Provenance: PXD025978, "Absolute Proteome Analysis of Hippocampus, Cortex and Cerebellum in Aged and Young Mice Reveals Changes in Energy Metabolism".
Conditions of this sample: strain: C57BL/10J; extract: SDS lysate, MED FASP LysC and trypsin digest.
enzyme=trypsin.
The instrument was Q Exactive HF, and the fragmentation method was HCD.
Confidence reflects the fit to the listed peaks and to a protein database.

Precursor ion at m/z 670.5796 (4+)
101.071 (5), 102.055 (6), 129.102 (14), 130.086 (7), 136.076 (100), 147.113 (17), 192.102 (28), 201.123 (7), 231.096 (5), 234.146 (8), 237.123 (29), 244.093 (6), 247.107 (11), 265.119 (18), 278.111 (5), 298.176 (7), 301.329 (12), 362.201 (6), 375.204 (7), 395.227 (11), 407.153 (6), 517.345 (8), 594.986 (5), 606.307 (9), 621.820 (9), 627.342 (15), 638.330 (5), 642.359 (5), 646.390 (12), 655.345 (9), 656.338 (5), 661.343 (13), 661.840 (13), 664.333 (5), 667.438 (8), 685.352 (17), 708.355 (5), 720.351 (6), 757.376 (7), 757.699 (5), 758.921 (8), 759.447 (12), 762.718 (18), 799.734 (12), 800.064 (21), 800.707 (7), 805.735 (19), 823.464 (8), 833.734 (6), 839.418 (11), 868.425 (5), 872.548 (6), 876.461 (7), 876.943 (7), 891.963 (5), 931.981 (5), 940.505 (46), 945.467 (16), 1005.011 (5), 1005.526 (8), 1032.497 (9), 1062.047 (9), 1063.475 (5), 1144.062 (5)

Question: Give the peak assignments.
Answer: 102.055: imm(E), 129.102: y1-H2O, 130.086: y1-NH3, 136.076: imm(Y), 147.113: y1, 231.096: internal-TE, 237.123: a2, 244.093: internal-NE, 247.107: b2-H2O, 265.119: b2, 278.111: internal-YN, 407.153: internal-EYN, 517.345: y4, 594.986: y15^3+, 627.342: y16^3+, 646.390: y5, 708.355: y18^3+, 758.921: y13^2+, 762.718: y19^3+, 805.735: y20^3+, 839.418: y21^3+, 872.548: y7, 931.981: y16-NH3^2+, 940.505: y16^2+, 1005.011: y17^2+, 1062.047: y18^2+

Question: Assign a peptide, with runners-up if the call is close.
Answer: YTEYNEPHESRTNADIIETLRK (99%)

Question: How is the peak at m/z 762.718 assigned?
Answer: m/z 762.718 is labelled y19^3+, which refers to the last 19 residues (YNEPHESRTNADIIETLRK), charge 3+.

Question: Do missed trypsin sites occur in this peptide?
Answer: Missed after R11 and R21; count 2.